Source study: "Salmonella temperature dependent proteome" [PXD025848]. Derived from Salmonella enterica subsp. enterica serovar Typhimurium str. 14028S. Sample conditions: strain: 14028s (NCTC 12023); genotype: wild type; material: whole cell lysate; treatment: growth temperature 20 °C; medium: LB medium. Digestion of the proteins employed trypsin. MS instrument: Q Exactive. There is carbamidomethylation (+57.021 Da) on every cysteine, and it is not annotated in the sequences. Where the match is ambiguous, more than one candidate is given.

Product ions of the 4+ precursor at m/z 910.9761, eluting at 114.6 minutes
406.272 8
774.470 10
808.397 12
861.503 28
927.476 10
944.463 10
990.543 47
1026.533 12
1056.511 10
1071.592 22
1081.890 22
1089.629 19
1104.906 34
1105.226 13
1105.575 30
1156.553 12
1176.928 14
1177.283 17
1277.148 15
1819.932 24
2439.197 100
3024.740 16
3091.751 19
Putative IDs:
#1 LSQAFQSHLEETQGQIERIDQIVESESGIKLK, probability 60%
Assigned peaks:
- y7, 774.470
- y8, 861.503
- b24(3+), 927.476
- y9, 990.543
- y19(2+), 1071.592
- y10, 1089.629
- y29(3+), 1104.906
- b21, 2439.197